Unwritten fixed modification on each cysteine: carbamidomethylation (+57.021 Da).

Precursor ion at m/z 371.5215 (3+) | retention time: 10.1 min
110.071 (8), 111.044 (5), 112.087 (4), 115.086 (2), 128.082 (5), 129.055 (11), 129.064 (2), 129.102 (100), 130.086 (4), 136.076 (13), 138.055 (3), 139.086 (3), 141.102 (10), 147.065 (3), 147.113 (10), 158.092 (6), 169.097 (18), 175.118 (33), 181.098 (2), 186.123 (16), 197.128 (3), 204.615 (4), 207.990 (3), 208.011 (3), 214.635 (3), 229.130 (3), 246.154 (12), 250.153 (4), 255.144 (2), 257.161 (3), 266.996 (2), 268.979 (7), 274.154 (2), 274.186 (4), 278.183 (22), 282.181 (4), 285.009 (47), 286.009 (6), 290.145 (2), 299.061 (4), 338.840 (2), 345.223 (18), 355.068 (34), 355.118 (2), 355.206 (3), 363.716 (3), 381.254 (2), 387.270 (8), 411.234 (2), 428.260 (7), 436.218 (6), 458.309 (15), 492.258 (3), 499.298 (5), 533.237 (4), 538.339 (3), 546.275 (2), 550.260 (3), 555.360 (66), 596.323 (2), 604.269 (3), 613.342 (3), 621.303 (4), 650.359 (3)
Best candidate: KGSYNAM[+15.9949]VAR, 0.99
Modified residues: oxidation on M7 | Theoretical neutral mass: 1111.5444 Da | Error: -1.6 ppm | Cleavages seen: 7 of 9 | Measured neutral mass: 1111.543 Da
Ion assignments:
110.071 8 n/a
111.044 5 n/a
112.087 4 imm R-NH3
115.086 2 n/a
128.082 5 n/a
129.055 11 n/a
129.064 2 n/a
129.102 100 n/a
130.086 4 n/a
136.076 13 imm Y
138.055 3 n/a
139.086 3 n/a
141.102 10 n/a
147.065 3 n/a
147.113 10 n/a
158.092 6 y(1)-NH3
169.097 18 b(2)-NH3
175.118 33 y(1)
181.098 2 n/a
186.123 16 b(2)
197.128 3 n/a
204.615 4 n/a
207.990 3 n/a
208.011 3 n/a
214.635 3 n/a
229.130 3 y(2)-NH3
246.154 12 y(2)
250.153 4 n/a
255.144 2 b(3)-H2O
257.161 3 n/a
266.996 2 n/a
268.979 7 n/a
274.154 2 n/a
274.186 4 n/a
278.183 22 n/a
282.181 4 n/a
285.009 47 n/a
286.009 6 n/a
290.145 2 n/a
299.061 4 n/a
338.840 2 n/a
345.223 18 y(3)
355.068 34 n/a
355.118 2 n/a
355.206 3 n/a
363.716 3 n/a
381.254 2 n/a
387.270 8 n/a
411.234 2 n/a
428.260 7 y(4)-CH4SO
436.218 6 b(4)
458.309 15 n/a
492.258 3 y(4)
499.298 5 y(5)-CH4SO
533.237 4 b(5)-NH3
538.339 3 n/a
546.275 2 n/a
550.260 3 b(5)
555.360 66 n/a
596.323 2 n/a
604.269 3 b(6)-NH3
613.342 3 y(6)-CH4SO
621.303 4 b(6)
650.359 3 n/a

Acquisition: Protease used: trypsin. Fragmentation: HCD; instrument: Q Exactive.